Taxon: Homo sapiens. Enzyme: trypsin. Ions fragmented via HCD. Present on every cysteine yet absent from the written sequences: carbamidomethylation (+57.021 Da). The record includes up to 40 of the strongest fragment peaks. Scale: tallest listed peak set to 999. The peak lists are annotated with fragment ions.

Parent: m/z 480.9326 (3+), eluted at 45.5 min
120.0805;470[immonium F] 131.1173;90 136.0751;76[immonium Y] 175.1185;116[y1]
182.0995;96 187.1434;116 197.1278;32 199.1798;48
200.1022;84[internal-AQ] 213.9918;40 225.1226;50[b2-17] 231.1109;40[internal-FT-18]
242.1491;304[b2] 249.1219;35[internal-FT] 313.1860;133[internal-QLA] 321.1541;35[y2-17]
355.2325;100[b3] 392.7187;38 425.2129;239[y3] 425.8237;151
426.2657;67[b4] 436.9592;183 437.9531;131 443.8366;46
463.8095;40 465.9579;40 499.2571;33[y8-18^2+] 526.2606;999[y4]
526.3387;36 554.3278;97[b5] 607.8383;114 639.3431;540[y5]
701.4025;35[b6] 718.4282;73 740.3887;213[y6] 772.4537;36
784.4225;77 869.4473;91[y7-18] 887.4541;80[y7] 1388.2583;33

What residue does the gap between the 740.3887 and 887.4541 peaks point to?
Difference 147.0654, in line with phenylalanine (F) (residue mass 147.0684).

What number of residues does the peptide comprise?
Length: 12 residues.

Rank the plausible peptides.
LQLAQFTITSYR [99%]

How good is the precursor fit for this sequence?
Error in ppm: -0.9 (calculated m/z 480.9330).

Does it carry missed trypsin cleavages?
Missed sites: 0.